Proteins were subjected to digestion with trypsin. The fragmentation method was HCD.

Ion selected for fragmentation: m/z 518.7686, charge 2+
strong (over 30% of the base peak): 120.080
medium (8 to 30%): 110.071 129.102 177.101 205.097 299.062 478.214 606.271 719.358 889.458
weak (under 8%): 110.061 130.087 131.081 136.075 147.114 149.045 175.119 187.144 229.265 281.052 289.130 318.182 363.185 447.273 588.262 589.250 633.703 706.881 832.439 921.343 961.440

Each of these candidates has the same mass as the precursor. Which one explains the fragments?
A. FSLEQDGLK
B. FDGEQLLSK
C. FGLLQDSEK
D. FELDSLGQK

FGLLQDSEK (C). Matched b and y fragment ions: 2 for A, 2 for B, 9 for C and 2 for D.

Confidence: 99%
Peak assignments: 120.080 imm. F | 719.358 y6 | 889.458 y8 | 129.102 y1-H2O | 205.097 b2 | 606.271 y5 | 478.214 y4 | 177.101 a2 | 832.439 y7 | 147.114 y1 | 589.250 y5-NH3 | 318.182 b3 | 363.185 y3 | 588.262 y5-H2O | 130.087 y1-NH3